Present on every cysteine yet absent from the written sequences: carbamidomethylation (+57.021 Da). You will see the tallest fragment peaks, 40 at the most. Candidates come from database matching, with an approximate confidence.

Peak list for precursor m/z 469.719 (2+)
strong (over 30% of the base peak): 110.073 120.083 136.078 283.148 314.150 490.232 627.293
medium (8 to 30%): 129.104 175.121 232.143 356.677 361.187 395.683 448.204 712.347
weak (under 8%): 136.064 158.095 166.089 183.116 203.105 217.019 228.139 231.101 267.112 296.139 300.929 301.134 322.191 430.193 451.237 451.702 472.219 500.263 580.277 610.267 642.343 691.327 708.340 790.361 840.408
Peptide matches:
  TEQEEFR 0.90
Mods: none; Explained intensity: 14%; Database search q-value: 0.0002; Observed mass: 937.423 Da; Residues the ladder does not order: T1-E2
Peak identities:
120.08	immonium F
158.10	y1-NH3
175.12	y1
203.11	a2
231.10	b2
322.19	y2
451.24	y3
580.28	y4
708.34	y5

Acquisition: Recorded for this sample: material: bacterial cells; medium: meat simulation medium; time: exponential growth phase. The proteins were cleaved with trypsin. Instrument: Q Exactive HF-X, HCD.